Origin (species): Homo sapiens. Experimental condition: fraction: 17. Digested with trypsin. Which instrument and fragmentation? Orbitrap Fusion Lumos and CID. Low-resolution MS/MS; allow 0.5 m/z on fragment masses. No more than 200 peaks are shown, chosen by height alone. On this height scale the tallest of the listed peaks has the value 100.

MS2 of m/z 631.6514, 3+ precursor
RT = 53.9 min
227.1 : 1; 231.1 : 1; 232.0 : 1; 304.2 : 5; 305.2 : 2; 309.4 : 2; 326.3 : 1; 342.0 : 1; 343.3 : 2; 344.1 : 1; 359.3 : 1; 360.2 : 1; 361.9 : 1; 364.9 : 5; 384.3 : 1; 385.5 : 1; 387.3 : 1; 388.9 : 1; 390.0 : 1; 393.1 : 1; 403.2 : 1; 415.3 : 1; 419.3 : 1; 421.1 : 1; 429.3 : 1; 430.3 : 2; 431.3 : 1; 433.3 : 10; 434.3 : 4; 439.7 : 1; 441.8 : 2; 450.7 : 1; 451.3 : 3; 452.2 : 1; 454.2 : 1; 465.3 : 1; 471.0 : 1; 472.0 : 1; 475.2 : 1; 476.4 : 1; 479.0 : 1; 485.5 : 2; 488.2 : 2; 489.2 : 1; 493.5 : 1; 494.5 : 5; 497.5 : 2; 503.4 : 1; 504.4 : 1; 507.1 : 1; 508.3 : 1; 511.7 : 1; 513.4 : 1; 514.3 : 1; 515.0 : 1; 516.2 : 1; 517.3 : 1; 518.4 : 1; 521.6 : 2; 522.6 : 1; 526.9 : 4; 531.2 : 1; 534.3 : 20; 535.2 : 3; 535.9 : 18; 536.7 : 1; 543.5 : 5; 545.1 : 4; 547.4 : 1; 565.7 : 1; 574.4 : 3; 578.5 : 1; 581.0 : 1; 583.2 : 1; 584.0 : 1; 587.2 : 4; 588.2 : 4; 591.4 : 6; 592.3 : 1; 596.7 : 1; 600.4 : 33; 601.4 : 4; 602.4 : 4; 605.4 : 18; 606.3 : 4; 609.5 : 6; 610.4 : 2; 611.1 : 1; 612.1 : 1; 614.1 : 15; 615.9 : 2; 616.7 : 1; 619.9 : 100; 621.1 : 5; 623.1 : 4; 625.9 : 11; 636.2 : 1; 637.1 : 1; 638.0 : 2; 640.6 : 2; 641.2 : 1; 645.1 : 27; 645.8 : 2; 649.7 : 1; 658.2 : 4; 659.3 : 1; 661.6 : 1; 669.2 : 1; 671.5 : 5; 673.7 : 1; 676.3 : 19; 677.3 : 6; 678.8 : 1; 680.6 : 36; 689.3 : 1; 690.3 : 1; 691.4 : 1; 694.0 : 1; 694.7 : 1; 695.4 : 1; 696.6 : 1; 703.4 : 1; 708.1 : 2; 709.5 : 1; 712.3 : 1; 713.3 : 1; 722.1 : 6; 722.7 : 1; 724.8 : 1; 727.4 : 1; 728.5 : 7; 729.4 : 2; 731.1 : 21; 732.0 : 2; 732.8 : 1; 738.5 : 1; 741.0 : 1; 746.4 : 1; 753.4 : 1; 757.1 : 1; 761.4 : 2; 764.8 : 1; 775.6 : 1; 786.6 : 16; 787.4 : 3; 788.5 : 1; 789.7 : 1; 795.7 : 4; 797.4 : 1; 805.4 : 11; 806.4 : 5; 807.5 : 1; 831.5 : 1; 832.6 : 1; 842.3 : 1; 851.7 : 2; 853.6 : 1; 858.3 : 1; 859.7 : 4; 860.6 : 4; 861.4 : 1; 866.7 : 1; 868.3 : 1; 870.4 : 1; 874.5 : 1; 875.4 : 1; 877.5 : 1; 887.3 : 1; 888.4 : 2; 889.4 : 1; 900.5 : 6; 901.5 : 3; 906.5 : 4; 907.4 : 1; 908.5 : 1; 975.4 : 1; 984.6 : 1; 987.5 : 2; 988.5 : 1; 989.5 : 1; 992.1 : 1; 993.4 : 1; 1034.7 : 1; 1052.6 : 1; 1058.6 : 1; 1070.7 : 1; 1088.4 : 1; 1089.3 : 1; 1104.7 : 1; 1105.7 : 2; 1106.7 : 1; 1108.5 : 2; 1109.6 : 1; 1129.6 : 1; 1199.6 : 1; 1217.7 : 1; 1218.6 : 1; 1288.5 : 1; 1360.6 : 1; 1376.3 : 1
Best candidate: (tmt)-LSLGQGDSTEAATEER (0.99)
PTMs: a TMT 6/10/11-plex tag on the N-terminus | Molecular formula: C74[13C]4H130N21[15N]O32 | Explained intensity: 51% | Measured neutral mass: 1891.932 Da
Labelled peaks: 304.2 is y2, 343.3 is b1, 433.3 is y3, 494.5 is b8(2+), 534.3 is y4, 535.2 is y4 M+1, 535.9 is b9-H2O(2+), 543.5 is b3, 600.4 is b4, 601.4 is b4 M+1, 605.4 is y5, 606.3 is y5 M+1, 609.5 is b10(2+), 625.9 is precursor-H2O(3+), 645.1 is b11(2+), 658.2 is y6-H2O, 659.3 is y6-H2O M+1, 671.5 is b12-H2O(2+), 676.3 is y6, 677.3 is y6 M+1, 680.6 is b12(2+), 722.1 is b13-H2O(2+), 728.5 is b5, 729.4 is b5 M+1, 731.1 is b13(2+), 786.6 is b14-H2O(2+), 795.7 is b14(2+), 805.4 is y7, 806.4 is y7 M+1, 900.5 is b7, 901.5 is b7 M+1, 906.5 is y8, 907.4 is y8 M+1, 987.5 is b8, 988.5 is b8 M+1